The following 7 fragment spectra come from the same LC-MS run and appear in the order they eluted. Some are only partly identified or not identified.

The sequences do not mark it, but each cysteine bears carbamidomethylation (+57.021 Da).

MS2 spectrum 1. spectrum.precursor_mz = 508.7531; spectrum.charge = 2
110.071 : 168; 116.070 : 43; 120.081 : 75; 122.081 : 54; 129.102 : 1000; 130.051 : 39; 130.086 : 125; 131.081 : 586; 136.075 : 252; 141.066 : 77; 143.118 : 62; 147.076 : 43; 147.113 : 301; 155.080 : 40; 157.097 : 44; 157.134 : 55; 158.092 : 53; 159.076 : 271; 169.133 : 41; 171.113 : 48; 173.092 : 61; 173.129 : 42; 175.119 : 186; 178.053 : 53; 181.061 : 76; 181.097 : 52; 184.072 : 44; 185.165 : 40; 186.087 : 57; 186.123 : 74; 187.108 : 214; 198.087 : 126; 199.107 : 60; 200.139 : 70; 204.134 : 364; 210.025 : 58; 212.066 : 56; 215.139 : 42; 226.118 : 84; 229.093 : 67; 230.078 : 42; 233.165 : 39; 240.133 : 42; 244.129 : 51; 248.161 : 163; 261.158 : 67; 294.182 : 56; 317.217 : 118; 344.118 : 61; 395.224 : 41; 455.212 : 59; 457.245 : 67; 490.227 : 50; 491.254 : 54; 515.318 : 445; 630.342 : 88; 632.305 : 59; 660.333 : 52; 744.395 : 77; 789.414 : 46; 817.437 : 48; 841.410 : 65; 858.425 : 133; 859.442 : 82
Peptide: SANNDPTIGK
Confidence: 99%
Chemical formula: C41H69N13O17; Matched intensity: 55%
Interpreted peaks:
y1-H2O	129.102
a2	131.081
y5	515.318
y2	204.134
y1	147.113
b2	159.076
y2-NH3	187.108
y8	858.425
y1-NH3	130.086
y3	317.217
y6	630.342
y7	744.395
b2-H2O	141.066
y2-H2O	186.123
y8-NH3	841.410
NND internal	344.118

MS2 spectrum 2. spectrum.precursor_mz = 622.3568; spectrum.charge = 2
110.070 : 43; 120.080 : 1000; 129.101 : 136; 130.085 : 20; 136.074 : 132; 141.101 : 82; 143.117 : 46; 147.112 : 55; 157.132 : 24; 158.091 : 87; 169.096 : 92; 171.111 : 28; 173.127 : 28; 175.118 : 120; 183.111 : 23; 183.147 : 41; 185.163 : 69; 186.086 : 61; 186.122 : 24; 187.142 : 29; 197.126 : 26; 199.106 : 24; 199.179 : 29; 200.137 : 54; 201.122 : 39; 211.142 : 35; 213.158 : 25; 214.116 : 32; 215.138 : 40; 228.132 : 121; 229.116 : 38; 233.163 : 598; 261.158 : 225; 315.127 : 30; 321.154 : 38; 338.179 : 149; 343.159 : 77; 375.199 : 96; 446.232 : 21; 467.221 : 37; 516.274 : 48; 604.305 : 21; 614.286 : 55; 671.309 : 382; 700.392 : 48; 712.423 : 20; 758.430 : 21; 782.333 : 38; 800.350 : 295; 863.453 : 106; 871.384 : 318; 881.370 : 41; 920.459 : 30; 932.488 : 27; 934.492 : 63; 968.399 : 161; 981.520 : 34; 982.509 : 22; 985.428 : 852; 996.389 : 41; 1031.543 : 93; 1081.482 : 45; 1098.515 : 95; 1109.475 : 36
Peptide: LVPAYSEVLPR
Confidence: 75%
Interpreted peaks:
imm(Y)	136.074
y1	175.118
y7	863.453
y9	1031.543
y1-NH3	158.091
a2	185.163
y8	934.492
y9++	516.274
y6	700.392
b2	213.158

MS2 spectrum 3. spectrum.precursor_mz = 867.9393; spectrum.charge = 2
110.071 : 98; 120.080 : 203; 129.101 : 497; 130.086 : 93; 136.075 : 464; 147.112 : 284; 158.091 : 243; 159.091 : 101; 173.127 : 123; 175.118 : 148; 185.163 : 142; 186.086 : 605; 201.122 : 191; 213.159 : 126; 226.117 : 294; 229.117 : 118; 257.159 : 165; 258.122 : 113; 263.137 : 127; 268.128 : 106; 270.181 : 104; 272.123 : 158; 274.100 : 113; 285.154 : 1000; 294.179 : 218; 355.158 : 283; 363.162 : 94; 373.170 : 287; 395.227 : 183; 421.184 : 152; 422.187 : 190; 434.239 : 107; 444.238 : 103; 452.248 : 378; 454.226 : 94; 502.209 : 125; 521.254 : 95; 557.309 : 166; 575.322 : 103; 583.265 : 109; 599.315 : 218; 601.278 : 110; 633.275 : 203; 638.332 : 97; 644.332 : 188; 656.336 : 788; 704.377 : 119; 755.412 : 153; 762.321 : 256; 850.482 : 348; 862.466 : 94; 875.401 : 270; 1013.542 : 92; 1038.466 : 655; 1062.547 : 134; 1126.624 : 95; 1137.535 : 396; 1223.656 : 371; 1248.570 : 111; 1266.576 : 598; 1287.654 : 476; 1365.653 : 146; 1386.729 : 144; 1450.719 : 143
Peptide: NAVYPQAELM(+15.99)ENVLK
Confidence: 90%
Chemical formula: C76H123N19O25S; Matched intensity: 34%
Interpreted peaks:
b3	285.154
b2	186.086
y1-H2O	129.101
y11	1287.654
imm(Y)	136.075
y11-CH4SO	1223.656
y1	147.112
a2	158.091
y11++	644.332
a3	257.159
y12	1450.719
y9	1062.547
b3-NH3	268.128
y7	862.466
y1-NH3	130.086

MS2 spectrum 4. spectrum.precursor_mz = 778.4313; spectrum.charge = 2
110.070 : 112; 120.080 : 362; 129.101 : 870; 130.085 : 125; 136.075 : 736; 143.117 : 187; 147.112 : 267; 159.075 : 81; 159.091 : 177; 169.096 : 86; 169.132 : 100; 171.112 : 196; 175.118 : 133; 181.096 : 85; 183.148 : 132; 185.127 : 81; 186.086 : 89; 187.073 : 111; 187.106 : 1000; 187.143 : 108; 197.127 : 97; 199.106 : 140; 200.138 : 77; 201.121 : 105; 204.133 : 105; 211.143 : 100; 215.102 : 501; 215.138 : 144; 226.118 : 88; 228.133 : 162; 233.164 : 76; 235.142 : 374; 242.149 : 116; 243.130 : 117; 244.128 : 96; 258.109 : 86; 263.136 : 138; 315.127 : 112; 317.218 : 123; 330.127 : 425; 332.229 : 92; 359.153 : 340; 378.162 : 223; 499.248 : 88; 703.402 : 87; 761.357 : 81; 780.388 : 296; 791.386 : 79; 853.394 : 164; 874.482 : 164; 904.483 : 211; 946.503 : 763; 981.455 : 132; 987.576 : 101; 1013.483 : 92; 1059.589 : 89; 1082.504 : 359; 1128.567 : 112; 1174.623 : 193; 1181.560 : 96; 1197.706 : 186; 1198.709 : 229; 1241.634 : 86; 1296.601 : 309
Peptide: KDDPLIEVDTIGLK
Confidence: 85%
Chemical formula: C69H118N16O24; Matched intensity: 20%
Interpreted peaks:
y1-H2O	129.101
b3	359.153
y1	147.112
y11 13C	1198.709
y11	1197.706
y8	874.482
y1-NH3	130.085
y3	317.218
y9	987.576
b2	244.128
b2-H2O	226.118

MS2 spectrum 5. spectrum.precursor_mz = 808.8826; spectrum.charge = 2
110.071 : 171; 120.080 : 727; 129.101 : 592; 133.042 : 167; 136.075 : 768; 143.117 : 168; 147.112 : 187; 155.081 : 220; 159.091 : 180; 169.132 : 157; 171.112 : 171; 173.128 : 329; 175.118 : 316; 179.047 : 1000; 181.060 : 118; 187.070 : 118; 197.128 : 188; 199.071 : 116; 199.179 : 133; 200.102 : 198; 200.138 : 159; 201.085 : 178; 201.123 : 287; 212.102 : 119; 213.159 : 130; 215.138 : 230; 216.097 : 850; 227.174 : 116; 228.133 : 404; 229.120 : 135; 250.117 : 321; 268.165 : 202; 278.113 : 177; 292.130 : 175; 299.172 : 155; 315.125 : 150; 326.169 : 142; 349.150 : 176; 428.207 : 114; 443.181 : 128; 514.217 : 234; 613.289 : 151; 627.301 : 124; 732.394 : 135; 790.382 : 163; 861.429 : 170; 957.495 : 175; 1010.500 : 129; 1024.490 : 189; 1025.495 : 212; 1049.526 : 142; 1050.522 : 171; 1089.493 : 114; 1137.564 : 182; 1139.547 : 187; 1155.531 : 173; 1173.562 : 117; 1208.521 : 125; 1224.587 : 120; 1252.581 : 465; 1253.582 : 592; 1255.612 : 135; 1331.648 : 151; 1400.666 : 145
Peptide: SQFPMYEVESIER isolated at M+2
Confidence: 99%
Chemical formula: C71H107N17O24S; Matched intensity: 32%
Interpreted peaks:
b2	216.097
imm(Y)	136.075
imm(F)	120.080
y10 13C	1253.582
y10	1252.581
y1	175.118
y8 13C	1025.495
y8	1024.490
y9	1155.531
y7	861.429
y6	732.394
b2-NH3	199.071

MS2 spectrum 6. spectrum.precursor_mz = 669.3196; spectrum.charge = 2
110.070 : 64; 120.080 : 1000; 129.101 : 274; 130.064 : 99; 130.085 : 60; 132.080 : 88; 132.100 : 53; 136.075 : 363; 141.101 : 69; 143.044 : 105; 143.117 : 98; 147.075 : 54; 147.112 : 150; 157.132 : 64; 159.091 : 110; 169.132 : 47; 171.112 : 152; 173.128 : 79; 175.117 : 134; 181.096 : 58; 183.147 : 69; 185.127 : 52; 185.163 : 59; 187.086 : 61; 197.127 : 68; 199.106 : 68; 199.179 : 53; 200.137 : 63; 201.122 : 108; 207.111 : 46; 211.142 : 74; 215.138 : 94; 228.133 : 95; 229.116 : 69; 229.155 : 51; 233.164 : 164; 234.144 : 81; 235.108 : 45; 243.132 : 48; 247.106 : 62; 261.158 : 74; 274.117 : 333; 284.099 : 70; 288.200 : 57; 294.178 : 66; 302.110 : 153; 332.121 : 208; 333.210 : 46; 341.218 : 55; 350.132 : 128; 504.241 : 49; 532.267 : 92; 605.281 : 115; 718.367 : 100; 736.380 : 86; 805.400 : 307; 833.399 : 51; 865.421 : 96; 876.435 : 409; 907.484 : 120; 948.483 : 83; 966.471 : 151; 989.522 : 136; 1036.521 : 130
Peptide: DWEGFQELVSK
Confidence: 80%
Interpreted peaks:
imm(F)	120.080
a2	274.117
y1-H2O	129.101
b2	302.110
y1	147.112
y9	1036.521
y8	907.484
imm(W)	159.091
y2	234.144
b2-H2O	284.099
y1-NH3	130.085
y3	333.210

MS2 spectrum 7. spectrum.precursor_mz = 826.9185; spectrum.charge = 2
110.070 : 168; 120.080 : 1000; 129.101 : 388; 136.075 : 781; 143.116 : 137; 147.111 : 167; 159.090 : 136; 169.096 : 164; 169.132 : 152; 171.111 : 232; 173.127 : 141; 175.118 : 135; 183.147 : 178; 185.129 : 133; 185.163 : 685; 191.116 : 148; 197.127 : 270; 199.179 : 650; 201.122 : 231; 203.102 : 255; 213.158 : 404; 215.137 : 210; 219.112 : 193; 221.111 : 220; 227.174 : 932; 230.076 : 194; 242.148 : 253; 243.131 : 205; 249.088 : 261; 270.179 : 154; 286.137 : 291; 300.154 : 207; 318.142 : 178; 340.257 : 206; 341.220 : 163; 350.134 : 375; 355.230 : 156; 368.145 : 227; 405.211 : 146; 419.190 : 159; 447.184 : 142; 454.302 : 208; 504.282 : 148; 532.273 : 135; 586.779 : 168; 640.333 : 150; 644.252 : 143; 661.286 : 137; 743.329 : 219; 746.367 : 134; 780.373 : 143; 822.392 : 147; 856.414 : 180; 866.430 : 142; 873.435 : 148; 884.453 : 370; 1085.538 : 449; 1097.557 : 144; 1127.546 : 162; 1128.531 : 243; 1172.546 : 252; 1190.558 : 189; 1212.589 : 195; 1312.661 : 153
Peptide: VINDNFGIIEGLM(+15.99)TT
Confidence: 70%
Interpreted peaks:
imm(F)	120.080
a2	185.163
b2	213.158
y3-H2O	350.134
y2-H2O	203.102
y3	368.145
y2	221.111
b7-NH3	743.329
IEG internal	300.154
b8-NH3	856.414
GLM(+15.99)T internal	419.190
b8	873.435
y7	780.373
EGLM(+15.99) internal	447.184

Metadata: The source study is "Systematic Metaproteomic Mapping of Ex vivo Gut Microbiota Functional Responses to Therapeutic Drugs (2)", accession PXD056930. Experimental condition: organism: human gut metagenome; material: feces (ex vivo cultured gut microbiota). The peptides come from proteins digested with trypsin. The spectra come from Orbitrap Exploris 480, and fragmentation was by HCD.